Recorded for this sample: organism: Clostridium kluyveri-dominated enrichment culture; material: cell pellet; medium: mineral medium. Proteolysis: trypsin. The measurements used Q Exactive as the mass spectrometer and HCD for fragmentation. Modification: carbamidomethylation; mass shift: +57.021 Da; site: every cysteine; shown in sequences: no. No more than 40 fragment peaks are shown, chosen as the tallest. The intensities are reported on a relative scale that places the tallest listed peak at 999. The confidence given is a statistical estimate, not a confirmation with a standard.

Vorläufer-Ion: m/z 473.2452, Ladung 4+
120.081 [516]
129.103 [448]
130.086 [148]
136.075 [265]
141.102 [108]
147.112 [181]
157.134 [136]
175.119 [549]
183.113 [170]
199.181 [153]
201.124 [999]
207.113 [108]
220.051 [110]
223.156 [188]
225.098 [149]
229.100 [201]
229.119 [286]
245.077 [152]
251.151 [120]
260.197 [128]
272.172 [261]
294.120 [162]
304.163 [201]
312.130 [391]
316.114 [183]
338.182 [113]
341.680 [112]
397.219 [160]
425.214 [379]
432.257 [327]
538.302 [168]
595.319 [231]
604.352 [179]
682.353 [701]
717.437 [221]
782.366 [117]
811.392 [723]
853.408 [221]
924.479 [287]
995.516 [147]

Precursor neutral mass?
1888.952 Da, which is the difference m/z − 1.00728 multiplied by 4.

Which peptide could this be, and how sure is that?
ISSHIIDEALESYKER [99%]

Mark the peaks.
y1 +R (175.119), y2 +E (304.163), y3 +K (432.257), y4 +Y (595.319), y5 +S (682.353), y5++ (341.680), y6 +E (811.392), y7 +L (924.479), y8 +A (995.516), b2 +IS (201.124), b4 +SH (425.214), b5 +I (538.302), b2-H2O (183.113), a4 (397.219), int HI-CO (223.156), int SH (225.098), int ID (229.119), int DE (245.077), int HI (251.151), int SSH-H2O (294.120), int SSH (312.130), int DEA (316.114), int SHI (338.182), imm. Y (136.075)

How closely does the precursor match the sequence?
A theoretical m/z of 473.2455 puts the error at -0.7 ppm.

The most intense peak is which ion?
The peak at m/z 201.124 is b2: the first 2 residues (IS), charge 1+.

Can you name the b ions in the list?
b2, b4 and b5.